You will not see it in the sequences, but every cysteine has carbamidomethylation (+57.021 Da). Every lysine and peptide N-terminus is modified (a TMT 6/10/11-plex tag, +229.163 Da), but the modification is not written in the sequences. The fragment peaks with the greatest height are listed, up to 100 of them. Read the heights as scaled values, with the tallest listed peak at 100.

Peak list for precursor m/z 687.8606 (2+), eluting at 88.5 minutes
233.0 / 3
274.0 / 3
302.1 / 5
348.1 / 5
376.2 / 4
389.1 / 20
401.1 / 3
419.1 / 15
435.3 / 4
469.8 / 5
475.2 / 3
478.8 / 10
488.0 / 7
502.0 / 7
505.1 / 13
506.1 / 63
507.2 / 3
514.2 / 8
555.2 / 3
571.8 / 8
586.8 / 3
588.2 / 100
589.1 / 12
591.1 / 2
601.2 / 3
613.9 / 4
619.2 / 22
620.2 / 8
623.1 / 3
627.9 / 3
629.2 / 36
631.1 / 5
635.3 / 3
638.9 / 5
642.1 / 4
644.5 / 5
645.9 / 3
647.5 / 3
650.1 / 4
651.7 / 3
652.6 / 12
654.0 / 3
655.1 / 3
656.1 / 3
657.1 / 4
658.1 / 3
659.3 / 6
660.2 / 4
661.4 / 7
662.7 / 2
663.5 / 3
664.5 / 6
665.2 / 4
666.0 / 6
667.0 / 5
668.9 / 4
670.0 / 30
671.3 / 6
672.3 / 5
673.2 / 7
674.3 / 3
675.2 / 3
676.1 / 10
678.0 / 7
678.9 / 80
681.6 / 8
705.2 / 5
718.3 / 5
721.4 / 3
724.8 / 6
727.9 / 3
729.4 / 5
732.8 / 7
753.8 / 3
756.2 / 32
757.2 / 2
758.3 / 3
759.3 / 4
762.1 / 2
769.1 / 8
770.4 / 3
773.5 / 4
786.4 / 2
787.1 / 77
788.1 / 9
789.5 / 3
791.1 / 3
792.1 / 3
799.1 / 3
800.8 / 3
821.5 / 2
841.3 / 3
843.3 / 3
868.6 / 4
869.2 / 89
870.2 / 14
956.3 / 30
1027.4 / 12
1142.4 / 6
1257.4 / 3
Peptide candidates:
- MNIPALSADDV (prob. 99%)
PTMs: only the fixed ones | Error: +0.2 ppm | From protein: Protein KIBRA (Wwc1, Q5SXA9) | Location: 1094-1104 | Residues whose order the peaks leave open: M1-N2, P4-A5
Annotation:
mz,ion
233.0,y2
348.1,y3
419.1,y4
475.2,b2
488.0,y5-H2O
506.1,y5
507.2,y5 iso1
588.2,b3
589.1,b3 iso1
601.2,y6-H2O
619.2,y6
620.2,y6 iso1
678.9,precursor-H2O^2
756.2,b5
757.2,b5 iso1
787.1,y8
788.1,y8 iso1
869.2,b6
870.2,b6 iso1
956.3,b7
1027.4,b8
1142.4,b9
1257.4,b10

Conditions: In terms of species, the sample is from Mus musculus. Digestion was done with trypsin. The spectra were recorded with CID fragmentation. The fragment scans are low resolution (about ±0.5 m/z).